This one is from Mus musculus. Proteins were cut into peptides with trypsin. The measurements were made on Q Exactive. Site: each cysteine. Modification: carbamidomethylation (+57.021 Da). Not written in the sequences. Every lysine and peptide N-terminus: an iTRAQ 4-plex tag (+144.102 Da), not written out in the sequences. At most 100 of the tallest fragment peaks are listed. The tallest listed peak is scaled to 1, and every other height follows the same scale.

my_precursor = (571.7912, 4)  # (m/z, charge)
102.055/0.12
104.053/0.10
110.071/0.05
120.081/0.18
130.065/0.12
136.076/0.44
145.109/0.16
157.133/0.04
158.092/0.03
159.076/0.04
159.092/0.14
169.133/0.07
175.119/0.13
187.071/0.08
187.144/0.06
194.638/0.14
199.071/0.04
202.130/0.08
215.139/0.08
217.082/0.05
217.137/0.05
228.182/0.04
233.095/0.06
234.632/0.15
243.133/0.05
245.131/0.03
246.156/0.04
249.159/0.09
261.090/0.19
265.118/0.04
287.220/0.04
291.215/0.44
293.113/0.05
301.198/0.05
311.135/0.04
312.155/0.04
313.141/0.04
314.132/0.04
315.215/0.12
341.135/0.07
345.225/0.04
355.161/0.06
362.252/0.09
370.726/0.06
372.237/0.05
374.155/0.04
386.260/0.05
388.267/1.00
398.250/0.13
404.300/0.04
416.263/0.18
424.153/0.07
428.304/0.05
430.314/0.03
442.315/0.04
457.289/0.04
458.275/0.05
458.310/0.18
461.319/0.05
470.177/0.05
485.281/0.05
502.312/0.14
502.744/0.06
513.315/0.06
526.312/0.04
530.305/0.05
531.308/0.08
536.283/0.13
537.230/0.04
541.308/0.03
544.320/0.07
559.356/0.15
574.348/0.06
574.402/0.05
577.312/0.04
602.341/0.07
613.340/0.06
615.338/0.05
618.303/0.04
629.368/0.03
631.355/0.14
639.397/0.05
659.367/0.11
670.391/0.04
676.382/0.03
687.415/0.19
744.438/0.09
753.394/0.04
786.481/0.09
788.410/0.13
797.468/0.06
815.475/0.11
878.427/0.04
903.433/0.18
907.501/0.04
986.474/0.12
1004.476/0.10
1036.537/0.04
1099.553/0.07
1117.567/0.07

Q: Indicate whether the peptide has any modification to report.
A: Modifications to report: none.

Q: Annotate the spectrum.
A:
y1 291.215
y2 388.267
y2++ 194.638
y3 502.312
y4 631.355
y5 744.438
y6 907.501
y7 1036.537
b1 202.130
b2 315.215
b3 416.263
b4 602.341
b5 659.367
b6 788.410
b7 903.433
b8 1004.476
b9 1117.567
y3-NH3 485.281
y4-H2O 613.340
b3-H2O 398.250
b8-H2O 986.474
b9-H2O 1099.553
a2 287.220
a4 574.348
int(GE-CO) 159.076
int(GE) 187.071
int(IT-CO) 187.144
int(DT-H2O) 199.071
int(IT) 215.139
int(DT) 217.082
int(LM-CO) 217.137
int(ME-CO) 233.095
int(LE) 243.133
int(LM) 245.131
int(ME) 261.090
int(EY-CO) 265.118
int(EY) 293.113
int(MEY) 424.153
immonium E 102.055
immonium M 104.053
immonium Y 136.076
immonium W 159.092
whole tag 145.109

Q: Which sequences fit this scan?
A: GITWGEDTLMEYLENPK
Conf.: confident

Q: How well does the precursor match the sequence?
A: The expected m/z is 571.7907, making the error +0.9 ppm.

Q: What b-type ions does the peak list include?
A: b1, b2, b3, b4, b5, b6, b7, b8 and b9.

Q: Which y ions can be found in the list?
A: y1, y2, y3, y4, y5, y6 and y7.

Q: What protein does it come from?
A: Cytochrome c, somatic (Cycs, P62897), residues 57 to 73.